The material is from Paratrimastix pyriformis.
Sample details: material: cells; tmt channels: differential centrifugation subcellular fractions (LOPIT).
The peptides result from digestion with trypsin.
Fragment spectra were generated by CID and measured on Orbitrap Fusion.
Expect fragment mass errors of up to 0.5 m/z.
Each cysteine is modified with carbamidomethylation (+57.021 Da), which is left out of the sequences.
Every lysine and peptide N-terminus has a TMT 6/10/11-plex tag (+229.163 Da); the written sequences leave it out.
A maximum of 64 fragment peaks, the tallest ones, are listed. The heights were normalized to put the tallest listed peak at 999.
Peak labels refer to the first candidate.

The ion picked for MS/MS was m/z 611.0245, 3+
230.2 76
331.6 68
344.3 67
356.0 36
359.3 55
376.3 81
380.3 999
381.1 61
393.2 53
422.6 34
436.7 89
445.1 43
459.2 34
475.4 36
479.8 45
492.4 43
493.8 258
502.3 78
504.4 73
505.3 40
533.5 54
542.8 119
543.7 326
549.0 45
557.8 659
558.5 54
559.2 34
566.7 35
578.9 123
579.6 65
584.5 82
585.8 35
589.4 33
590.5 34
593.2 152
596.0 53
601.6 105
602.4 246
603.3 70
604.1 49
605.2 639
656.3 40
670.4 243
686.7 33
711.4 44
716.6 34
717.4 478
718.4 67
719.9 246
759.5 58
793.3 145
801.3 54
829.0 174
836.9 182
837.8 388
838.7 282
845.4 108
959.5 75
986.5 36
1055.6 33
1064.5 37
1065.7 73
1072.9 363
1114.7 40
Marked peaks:
* 393.2 = y3
* 492.4 = y4
* 717.4 = y6
* 359.3 = y6^2+
* 845.4 = y7
* 959.5 = y8
* 1072.9 = y9
* 759.5 = b3
* 380.3 = b3^2+
* 436.7 = b4^2+
* 986.5 = b5
* 493.8 = b5^2+
* 1114.7 = b6
* 557.8 = b6^2+
* 670.4 = b8^2+
* 719.9 = b9^2+
* 793.3 = b10^2+
* 829.0 = b11^2+
* 376.3 = y3-NH3
* 602.4 = y5-H2O
* 605.2 = prec-H2O^3+
* 718.4 = y6 13C
Proposed sequence: KGDINQPQVFAR
Confidence: confident
Chemical formula: C76[13C]8H137N21[15N]2O22 | Error: -0.0 ppm | Share of listed intensity explained: 61% | Cleavages seen: 8 of 11 | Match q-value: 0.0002 | Neutral mass: 1830.052 Da